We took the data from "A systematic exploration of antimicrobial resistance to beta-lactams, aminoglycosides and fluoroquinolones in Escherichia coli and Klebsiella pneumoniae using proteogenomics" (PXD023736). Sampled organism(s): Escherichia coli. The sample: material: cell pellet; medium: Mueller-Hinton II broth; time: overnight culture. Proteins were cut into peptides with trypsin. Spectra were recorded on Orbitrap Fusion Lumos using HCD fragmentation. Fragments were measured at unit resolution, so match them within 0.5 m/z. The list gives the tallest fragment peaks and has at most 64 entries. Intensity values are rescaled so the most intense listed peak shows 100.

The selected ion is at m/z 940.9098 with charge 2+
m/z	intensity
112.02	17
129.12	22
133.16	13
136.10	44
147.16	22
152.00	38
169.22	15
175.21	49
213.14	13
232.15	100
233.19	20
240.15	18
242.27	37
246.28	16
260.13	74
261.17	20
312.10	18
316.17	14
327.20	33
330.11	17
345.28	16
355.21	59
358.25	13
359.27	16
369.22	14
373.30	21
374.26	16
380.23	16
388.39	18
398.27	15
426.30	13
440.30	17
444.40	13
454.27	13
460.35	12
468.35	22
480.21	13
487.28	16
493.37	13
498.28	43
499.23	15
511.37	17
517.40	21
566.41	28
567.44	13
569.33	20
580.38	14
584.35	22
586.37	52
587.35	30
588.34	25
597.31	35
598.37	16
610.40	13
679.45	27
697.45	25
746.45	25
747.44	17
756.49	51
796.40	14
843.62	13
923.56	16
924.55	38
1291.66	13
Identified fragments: y1 at 147.16, y4 at 388.39, y6 at 586.37, y7 at 746.45, y12 at 1291.66, b3 at 373.30, y1-H2O at 129.12, y6-NH3 at 569.33, b3-H2O at 355.21, a1 at 133.16, a2 at 232.15, a3 at 345.28, y2-H2O or b2-H2O at 242.27, b2 or y2 at 260.13
Interpretation: C[Carbamidomethyl]VLC[Carbamidomethyl]GEC[Carbamidomethyl]ANAC[Carbamidomethyl]PTGALK
Chance of being right: 0.90
Next best: nothing close
PTMs: carbamidomethylation on C1, carbamidomethylation on C4, carbamidomethylation on C7 and carbamidomethylation on C11; Chemical formula: C74H125N23O26S4; Theoretical neutral mass: 1879.8049 Da; Precursor error: +0.1 ppm; Protein: Uncharacterized ferredoxin-like protein YdhY (ydhY, P0AAL7); Residues: 183-199; Organism: Escherichia coli; Observed mass: 1879.805 Da; Order taken from the database: C1-L3, C4-G5, E6-A10, P12-T13, G14-L16